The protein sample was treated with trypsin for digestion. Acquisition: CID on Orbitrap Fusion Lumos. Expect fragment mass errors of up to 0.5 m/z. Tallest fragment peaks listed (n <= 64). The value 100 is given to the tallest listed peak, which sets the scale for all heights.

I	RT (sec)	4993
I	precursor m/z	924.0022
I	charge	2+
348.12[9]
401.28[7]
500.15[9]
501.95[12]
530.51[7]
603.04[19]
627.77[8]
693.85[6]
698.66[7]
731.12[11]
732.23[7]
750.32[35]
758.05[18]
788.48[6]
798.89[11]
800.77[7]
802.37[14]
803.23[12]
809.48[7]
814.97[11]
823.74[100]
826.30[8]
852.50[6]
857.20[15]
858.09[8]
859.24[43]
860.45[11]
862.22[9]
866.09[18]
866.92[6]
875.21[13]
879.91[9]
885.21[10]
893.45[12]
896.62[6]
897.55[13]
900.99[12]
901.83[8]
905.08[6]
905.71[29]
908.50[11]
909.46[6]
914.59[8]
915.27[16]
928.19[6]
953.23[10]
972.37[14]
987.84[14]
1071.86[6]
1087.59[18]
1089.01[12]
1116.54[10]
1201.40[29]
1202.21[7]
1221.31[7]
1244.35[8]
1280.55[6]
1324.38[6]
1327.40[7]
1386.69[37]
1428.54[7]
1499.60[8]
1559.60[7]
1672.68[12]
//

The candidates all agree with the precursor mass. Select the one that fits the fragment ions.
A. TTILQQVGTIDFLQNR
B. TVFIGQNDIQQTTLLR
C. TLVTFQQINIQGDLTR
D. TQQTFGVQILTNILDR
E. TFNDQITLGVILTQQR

The answer is B.

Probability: 99%
What each peak is:
* 348.12 = b3
* 401.28 = y3
* 500.15 = b5-H2O
* 501.95 = y4
* 603.04 = y5
* 693.85 = y12^2
* 731.12 = y6
* 750.32 = y13^2
* 814.97 = y14-H2O^2
* 823.74 = y14^2
* 857.20 = b8-H2O
* 859.24 = y7
* 875.21 = b8
* 914.59 = parent-H2O^2
* 972.37 = y8
* 1087.59 = y9
* 1116.54 = b10
* 1201.40 = y10
* 1202.21 = y10 M+1
* 1244.35 = b11
* 1327.40 = b12-H2O
* 1386.69 = y12
* 1428.54 = b13-H2O
* 1499.60 = y13
* 1559.60 = b14
* 1672.68 = b15